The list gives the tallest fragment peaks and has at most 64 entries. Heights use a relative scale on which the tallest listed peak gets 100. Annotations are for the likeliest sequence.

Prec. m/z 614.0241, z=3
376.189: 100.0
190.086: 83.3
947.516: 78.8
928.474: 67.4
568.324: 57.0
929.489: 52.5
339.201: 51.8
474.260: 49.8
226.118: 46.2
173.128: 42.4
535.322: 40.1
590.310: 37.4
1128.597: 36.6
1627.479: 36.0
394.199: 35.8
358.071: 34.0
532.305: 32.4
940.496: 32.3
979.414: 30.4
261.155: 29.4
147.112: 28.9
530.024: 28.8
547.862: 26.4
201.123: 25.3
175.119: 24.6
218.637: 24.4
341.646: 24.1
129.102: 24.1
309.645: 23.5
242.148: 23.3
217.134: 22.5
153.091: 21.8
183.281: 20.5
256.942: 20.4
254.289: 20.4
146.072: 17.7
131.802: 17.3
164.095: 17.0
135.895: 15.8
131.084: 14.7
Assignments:
147.112: y(1) +K
261.155: y(2) +N
131.084: y(2)++
590.310: y(5) +ESI
947.516: y(8) +PFL
474.260: y(8)++
242.148: b(3) +AAV
339.201: b(4) +P
129.102: y(1)-H2O
226.118: int. PAG
Match: AAVPAGLITVPFLESINK
Match probability: 90%
Molecular formula: C86H142N20O24
Calculated monoisotopic mass: 1839.0506 Da
Backbone bonds with an ion: 6 of 17
Neutral mass: 1839.050 Da
Specificity: one end was not made by the enzyme
Order taken from the database: A1-V3, A5-V10, P11-L13, E14-I16

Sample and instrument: Experimental condition: organism: bacterioplankton community (unclassified bacteria); material: seawater, 0.2-3 µm filter fraction (free-living bacteria); setting: coastal North Sea, 1 m depth, spring phytoplankton bloom; time: sampling day 7; time of day: 9 pm (late); fraction: gel slice 19. The digestion used trypsin. Acquisition details: instrument Q Exactive, fragmentation HCD.